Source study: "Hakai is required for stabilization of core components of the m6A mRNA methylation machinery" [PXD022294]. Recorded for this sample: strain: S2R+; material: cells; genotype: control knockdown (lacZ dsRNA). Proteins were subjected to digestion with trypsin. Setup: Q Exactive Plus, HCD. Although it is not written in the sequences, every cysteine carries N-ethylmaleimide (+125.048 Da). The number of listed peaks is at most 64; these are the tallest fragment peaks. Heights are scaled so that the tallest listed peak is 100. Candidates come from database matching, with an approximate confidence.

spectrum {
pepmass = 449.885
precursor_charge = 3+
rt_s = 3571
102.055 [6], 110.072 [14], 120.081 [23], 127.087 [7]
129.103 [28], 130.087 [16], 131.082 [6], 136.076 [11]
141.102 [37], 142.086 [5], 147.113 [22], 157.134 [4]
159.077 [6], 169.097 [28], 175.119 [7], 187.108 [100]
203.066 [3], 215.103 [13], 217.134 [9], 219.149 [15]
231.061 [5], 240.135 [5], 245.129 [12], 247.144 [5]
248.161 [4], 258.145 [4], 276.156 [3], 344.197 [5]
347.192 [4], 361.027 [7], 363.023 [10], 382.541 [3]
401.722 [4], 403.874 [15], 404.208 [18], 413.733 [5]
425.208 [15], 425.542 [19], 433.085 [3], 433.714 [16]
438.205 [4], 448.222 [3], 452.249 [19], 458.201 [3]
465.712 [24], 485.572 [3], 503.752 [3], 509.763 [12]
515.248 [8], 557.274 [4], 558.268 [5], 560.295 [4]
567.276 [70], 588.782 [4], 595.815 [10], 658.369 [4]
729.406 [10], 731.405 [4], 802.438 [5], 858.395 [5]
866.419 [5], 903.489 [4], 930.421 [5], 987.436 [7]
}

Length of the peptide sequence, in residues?
The peptide is 12 residues long.

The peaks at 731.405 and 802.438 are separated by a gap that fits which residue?
The difference is 71.033, which corresponds to alanine (A), residue mass 71.037.

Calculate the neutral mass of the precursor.
1346.633 Da, found by subtracting 1.00728 from the m/z and multiplying the difference by 3.

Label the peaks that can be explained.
{"y1": 147.113, "y2": 276.156, "y3": 347.192, "y6": 731.405, "y7": 802.438, "y7^2": 401.722, "y8": 903.489, "y8^2": 452.249, "y9^2": 509.763, "y10^2": 567.276, "b2": 215.103, "y1-18": 129.103, "y1-17": 130.087, "y2-18": 258.145, "y10-18^2": 558.268, "a2": 187.108, "imm E": 102.055}

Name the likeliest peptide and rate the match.
1. DVDDTADRIAEK (0.99)

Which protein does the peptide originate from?
Karst, isoform E (kst, A8JNJ6), residues 2519 to 2530.